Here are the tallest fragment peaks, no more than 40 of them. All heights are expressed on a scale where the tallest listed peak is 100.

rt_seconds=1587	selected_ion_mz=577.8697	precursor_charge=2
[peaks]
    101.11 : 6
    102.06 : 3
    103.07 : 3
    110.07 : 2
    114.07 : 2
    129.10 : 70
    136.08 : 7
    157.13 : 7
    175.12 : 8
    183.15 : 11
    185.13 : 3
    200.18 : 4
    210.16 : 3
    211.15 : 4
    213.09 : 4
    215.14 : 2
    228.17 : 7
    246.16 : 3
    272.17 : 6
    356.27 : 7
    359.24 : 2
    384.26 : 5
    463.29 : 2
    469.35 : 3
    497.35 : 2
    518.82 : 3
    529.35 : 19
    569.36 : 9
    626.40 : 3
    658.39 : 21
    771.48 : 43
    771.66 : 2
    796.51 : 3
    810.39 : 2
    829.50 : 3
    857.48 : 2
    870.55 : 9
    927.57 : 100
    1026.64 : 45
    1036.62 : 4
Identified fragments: y1+ +R 175.12; y2+ +A 246.16; y3+ +L 359.24; y5+ +GI 529.35; y6+ +E 658.39; y7+ +L 771.48; y8+ +V 870.55; y9+ +G 927.57; y10+ +V 1026.64; b2+ +KV 228.17; b4+ +GV 384.26; b5+ +L 497.35; b6+ +E 626.40; b2-H2O+ 210.16; b2-NH3+ 211.15; a1+ 101.11; a2+ 200.18; a4+ 356.27; a5+ 469.35; p-NH3++ 569.36; int. LA-CO 157.13; int. LA 185.13; imm. E 102.06
Leading candidate: KVGVLEGILAR
How sure: 99%
Modified residues: none | Theoretical neutral mass: 1153.7183 Da | Intensity explained: 71% | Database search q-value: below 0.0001 | Protein match: Phenylphosphate carboxylase subunit delta (C3Y92_11955, A0A4P6HMF2) | Measured neutral mass: 1153.725 Da | Order taken from the database: G7-I8

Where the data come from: Sample details: material: cells; genotype: wild type; treatment: electron donor: ethanol; dose: 20 mM; medium: sulfate basal medium with cobalt and vitamin B12; time: mid-exponential phase. Protease for the digest: trypsin. The peptide ions were fragmented by HCD; the mass spectrometer was Orbitrap Exploris 480.